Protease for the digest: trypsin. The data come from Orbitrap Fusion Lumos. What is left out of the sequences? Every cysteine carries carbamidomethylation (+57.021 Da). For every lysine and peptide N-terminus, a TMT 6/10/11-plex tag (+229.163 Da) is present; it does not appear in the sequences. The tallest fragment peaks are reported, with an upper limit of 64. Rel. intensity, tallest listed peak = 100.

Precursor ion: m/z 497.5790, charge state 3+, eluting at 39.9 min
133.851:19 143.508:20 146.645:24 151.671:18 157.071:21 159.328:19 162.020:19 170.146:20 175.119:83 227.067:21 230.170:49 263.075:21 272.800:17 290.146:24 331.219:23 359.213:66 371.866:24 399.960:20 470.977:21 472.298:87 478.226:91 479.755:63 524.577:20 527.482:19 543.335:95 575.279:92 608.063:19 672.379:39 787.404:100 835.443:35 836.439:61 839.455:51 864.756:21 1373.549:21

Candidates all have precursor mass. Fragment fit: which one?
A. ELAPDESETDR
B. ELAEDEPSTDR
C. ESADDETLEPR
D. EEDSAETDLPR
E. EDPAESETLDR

Answer: B, ELAEDEPSTDR.

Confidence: 99%
Assignments: b5 787.40, b3 543.34, y5 575.28, y4 478.23, b2 472.30, y1 175.12, b1 359.21, whole tag 230.17, b4 672.38, y2 290.15, a1 331.22